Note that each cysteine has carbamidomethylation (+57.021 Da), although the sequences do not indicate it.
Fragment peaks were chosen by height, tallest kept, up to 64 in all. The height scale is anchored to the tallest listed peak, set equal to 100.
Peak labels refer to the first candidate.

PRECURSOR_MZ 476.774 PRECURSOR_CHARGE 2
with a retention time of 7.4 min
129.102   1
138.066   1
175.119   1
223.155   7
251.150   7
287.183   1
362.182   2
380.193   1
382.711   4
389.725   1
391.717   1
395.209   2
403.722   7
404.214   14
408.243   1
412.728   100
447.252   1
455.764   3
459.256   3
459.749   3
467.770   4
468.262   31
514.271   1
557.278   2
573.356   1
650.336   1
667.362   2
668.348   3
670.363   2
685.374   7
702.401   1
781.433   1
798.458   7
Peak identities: 129.102 (y1-H2O) | 223.155 (a2) | 251.150 (b2) | 287.183 (y4 2+) | 362.182 (b3-H2O) | 380.193 (b3) | 395.209 (b6-NH3 2+) | 403.722 (b6 2+) | 408.243 (y6 2+) | 467.770 (parent-H2O 2+) | 468.262 (parent-NH3 2+) | 573.356 (y4) | 650.336 (b5) | 685.374 (y5-NH3) | 702.401 (y5) | 798.458 (y6-NH3)
Peptide: HLERNRK
Assignment confidence: secure
Calculated monoisotopic mass: 951.5362 Da | Matched intensity: 36% | Bond coverage: 5 of 6 | Source protein: Small ribosomal subunit protein uS15 (LOC113500060, A0A7E5W784) | Organism: Trichoplusia ni | Neutral mass: 951.533 Da | Residues whose order the peaks leave open: R4-N5

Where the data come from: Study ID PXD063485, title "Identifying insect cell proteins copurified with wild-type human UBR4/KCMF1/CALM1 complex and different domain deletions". Sample: Trichoplusia ni. The sample: strain: High Five cells; material: purified recombinant human UBR4/KCMF1/CALM1 complex with copurified insect proteins; extract: HisTrap affinity and size-exclusion purification. The digesting enzyme was trypsin. Instrument: Orbitrap Exploris 480; fragmentation: HCD.